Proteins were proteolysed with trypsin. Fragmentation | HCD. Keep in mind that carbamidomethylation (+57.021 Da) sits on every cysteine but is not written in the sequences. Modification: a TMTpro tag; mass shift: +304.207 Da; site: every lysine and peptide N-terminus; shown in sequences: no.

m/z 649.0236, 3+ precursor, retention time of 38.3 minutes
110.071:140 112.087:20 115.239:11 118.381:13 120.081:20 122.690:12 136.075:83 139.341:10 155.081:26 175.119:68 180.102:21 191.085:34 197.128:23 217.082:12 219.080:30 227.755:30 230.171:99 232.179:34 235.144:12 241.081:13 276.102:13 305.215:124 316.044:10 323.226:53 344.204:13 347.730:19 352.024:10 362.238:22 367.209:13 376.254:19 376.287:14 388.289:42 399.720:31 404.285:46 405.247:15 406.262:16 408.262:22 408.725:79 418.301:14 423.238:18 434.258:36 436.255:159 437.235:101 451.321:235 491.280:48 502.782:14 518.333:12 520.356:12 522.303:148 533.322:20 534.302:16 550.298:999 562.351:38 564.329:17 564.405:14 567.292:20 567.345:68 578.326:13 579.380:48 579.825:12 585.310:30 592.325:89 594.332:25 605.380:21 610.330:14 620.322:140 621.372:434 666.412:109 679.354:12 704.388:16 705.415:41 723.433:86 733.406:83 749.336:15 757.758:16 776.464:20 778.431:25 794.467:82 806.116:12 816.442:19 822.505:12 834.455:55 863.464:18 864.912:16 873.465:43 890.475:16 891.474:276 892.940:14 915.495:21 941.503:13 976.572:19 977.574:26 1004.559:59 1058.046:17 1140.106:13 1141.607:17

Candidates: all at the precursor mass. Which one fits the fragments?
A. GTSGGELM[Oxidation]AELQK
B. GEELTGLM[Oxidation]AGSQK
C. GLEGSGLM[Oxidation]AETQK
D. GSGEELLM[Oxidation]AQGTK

The answer is GEELTGLM[Oxidation]AGSQK, option B.

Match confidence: almost certain, 99%
Assignments: 451.321 -> y1; 579.380 -> y2; 666.412 -> y3; 723.433 -> y4; 794.467 -> y5; 941.503 -> y6; 362.238 -> b1; 491.280 -> b2; 620.322 -> b3; 733.406 -> b4; 834.455 -> b5; 891.474 -> b6; 1004.559 -> b7; 562.351 -> y2-NH3; 705.415 -> y4-H2O; 776.464 -> y5-H2O; 816.442 -> b5-H2O; 873.465 -> b6-H2O; 592.325 -> a3; 276.102 -> internal M[Oxidation]AG; 305.215 -> tag ion